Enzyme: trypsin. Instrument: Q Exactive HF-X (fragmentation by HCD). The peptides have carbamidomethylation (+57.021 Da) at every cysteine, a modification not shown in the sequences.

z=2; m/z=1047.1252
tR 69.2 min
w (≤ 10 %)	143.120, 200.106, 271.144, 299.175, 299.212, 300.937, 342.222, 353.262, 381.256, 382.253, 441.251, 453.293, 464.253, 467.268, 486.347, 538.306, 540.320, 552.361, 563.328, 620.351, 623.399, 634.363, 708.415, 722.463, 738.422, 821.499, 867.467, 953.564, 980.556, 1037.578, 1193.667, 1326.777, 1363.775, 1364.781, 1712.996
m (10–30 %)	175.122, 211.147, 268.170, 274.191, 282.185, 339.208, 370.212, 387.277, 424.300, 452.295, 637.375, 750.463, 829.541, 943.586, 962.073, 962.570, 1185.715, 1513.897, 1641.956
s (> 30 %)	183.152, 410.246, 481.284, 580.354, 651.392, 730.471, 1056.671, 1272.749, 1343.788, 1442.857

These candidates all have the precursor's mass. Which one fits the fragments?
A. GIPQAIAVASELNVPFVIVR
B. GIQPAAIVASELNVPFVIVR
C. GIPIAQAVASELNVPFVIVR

C fits best. A count of matched b and y ions gives 22 for A, 21 for B and 25 for C.

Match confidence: 0.99
Fragment matches: [(143.120, "a2"), (175.122, "y1"), (183.152, "int. IP-CO"), (200.106, "int. AQ"), (211.147, "int. IP"), (268.170, "b3"), (271.144, "int. AQA"), (274.191, "y2"), (282.185, "int. PIA"), (299.175, "int. QAV"), (353.262, "a4"), (370.212, "int. AQAV"), (381.256, "b4"), (387.277, "y3"), (410.246, "int. PIAQ"), (424.300, "a5"), (452.295, "b5"), (481.284, "int. PIAQA"), (486.347, "y4"), (552.361, "a6"), (563.328, "b6-NH3"), (580.354, "b6"), (623.399, "a7"), (634.363, "b7-NH3"), (651.392, "b7"), (722.463, "a8"), (730.471, "y6"), (750.463, "b8"), (821.499, "b9"), (829.541, "y7"), (943.586, "y8"), (953.564, "y18-NH3^2"), (962.073, "y18^2"), (962.570, "y18^2 isotope"), (1037.578, "b11"), (1056.671, "y9"), (1185.715, "y10"), (1272.749, "y11"), (1343.788, "y12"), (1363.775, "b14"), (1364.781, "b14 isotope"), (1442.857, "y13"), (1513.897, "y14"), (1641.956, "y15"), (1712.996, "y16")]